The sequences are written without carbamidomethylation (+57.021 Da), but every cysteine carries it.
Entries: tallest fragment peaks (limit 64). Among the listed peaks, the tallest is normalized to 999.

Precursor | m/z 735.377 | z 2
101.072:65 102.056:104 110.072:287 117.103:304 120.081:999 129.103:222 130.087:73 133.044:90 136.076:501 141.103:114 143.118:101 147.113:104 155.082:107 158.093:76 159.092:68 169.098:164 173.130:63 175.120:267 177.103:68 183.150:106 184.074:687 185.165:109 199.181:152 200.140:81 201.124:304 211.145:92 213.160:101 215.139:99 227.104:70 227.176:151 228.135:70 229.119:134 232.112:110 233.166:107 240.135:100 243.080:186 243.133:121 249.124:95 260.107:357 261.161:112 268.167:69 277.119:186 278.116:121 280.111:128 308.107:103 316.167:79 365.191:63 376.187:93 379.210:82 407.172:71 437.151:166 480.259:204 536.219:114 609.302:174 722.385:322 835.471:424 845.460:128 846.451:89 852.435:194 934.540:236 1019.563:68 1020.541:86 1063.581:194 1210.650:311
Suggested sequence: VCFEVLLETFGR
Probability: 99%
Chemical formula: C67H104N16O19S | Monoisotopic mass: 1468.7384 Da | Intensity explained: 41% | Species: Neurospora crassa | Observed mass: 1468.739 Da
Ion assignments:
175.120 → y1
379.210 → y3
480.259 → y4
609.302 → y5
722.385 → y6
835.471 → y7
934.540 → y8
1063.581 → y9
1210.650 → y10
260.107 → b2
407.172 → b3
536.219 → b4
158.093 → y1-NH3
232.112 → a2
376.187 → int(FEV)
437.151 → int(CFE)
102.056 → immonium E
120.081 → immonium F
133.044 → immonium C(cam)

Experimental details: Species of origin: Neurospora crassa. Peptides were generated by digestion with trypsin. Acquired on Q Exactive.